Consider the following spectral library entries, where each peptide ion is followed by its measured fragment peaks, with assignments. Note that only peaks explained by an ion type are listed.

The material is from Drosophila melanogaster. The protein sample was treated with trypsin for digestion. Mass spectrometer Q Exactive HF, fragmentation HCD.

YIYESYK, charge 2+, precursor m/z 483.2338
802.397|12 <y6+>
689.315|68 <y5+>
671.310|3 <y5-H2O+>
526.253|9 <y4+>
508.242|2 <y4-H2O+>
397.208|24 <y3+>
380.145|9 <int(YES)>
362.134|8 <int(YES-H2O)>
310.175|11 <y2+>
293.111|10 <int(YE)>
277.155|9 <b2+>
265.118|5 <int(YE-CO)>
249.160|75 <a2+>
147.113|16 <y1+>
136.076|100 <imm(Y)>
130.086|9 <y1-NH3+>
129.103|15 <y1-H2O+>
102.055|3 <imm(E)>
86.097|50 <imm(L/I)>
84.081|7 <imm(K-NH3)>
84.045|4 <imm(E-H2O)>
Posterior probability: 99%

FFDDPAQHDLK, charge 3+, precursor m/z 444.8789
923.453|3 <y8+>
808.432|15 <y7+>
711.380|7 <y6+>
662.327|4 <int(PAQHDL)>
640.337|6 <y5+>
623.319|4 <y5-NH3+>
622.336|2 <y5-H2O+>
549.242|12 <int(PAQHD)>
525.198|2 <b4+>
519.746|2 <y9++>
512.285|6 <y4+>
462.233|2 <y8++>
452.192|2 <int(AQHD)>
404.720|15 <y7++>
395.714|1 <y7-H2O++>
381.152|2 <int(QHD)>
378.130|5 <int(FDD)>
375.224|2 <y3+>
297.156|2 <int(PAQ)>
295.144|2 <b2+>
267.150|18 <a2+>
263.103|4 <int(FD)>
260.197|15 <y2+>
253.093|3 <int(HD)>
242.185|1 <y2-H2O+>
235.107|4 <int(FD-CO)>
231.062|2 <int(DD)>
229.119|4 <int(DL)>
203.066|3 <int(DD-CO)>
201.124|16 <int(DL-CO)>
169.098|3 <int(PA)>
147.113|9 <y1+>
141.103|3 <int(PA-CO)>
130.086|4 <y1-NH3+>
129.103|7 <y1-H2O+>
120.081|100 <imm(F)>
110.072|1 <imm(H)>
Posterior probability: 99%

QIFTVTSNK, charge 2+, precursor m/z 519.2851
796.420|99 <y7+>
778.419|19 <y7-H2O+>
649.346|59 <y6+>
548.305|42 <y5+>
510.284|31 <parent-H2O++>
449.237|77 <y4+>
371.208|18 <b3-H2O+>
348.191|29 <y3+>
261.159|27 <y2+>
242.149|17 <b2+>
224.140|34 <b2-H2O+>
214.156|74 <a2+>
147.113|29 <y1+>
130.087|25 <y1-NH3+>
129.103|52 <y1-H2O+>
120.081|100 <imm(F)>
86.097|52 <imm(L/I)>
84.082|24 <imm(K-NH3)>
72.082|47 <imm(V)>
Posterior probability: 99%